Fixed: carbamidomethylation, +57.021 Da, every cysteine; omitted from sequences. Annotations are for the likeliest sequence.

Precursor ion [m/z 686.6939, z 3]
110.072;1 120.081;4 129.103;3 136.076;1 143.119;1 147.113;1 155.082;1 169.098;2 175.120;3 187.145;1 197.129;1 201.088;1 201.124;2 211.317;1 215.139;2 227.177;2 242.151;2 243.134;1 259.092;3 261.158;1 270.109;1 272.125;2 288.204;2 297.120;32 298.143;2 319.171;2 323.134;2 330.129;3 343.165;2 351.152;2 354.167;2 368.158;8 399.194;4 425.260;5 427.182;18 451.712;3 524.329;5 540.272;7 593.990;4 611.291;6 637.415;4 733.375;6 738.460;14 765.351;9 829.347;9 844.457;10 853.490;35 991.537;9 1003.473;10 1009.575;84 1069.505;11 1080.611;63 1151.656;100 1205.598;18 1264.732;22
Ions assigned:
175.120	y1
288.204	y2
425.260	y3
524.329	y4
637.415	y5
738.460	y6
853.490	y7
1009.575	y9
1080.611	y10
1151.656	y11
1264.732	y12
297.120	b3
368.158	b4
1205.598	b13
155.082	a2
169.098	internal AP
187.145	internal TL-CO
197.129	internal TL-H2O
201.088	internal AE
215.139	internal TL
243.134	internal EI
259.092	internal EE
272.125	internal GVD
298.143	internal PAE
330.129	internal AEE
427.182	internal PAEE
110.072	immonium H
Top candidate: [Gln->pyro-Glu]-QANAPAEEIAAGVDTLVHLR (99%)
Mods: cyclisation to pyroglutamate on the N-terminus
Calculated monoisotopic mass: 2057.0542 Da
Mass error: +2.8 ppm
Bond coverage: 13 of 19
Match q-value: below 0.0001
Source protein: glycine--tRNA ligase (BN1205_077460, B9QBW5)
Residues: 96-115
Observed mass: 2057.060 Da
Order not fixed by the main ion series: Q1-N3, P5-E8, G12-V13

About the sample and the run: Organisms in this study: Homo sapiens and Toxoplasma gondii RH. The sample: strain: RH AP2XII-1 mAID / AP2XI-2 mAID; material: infected human foreskin fibroblast cells; genotype: AP2XII-1 and AP2XI-2 conditional double knockdown (auxin-inducible degron); treatment: indole-3-acetic acid (AP2 depletion); time: 48 h; medium: DMEM with 10% fetal bovine serum. The protein sample was treated with trypsin for digestion. The data come from Q Exactive HF.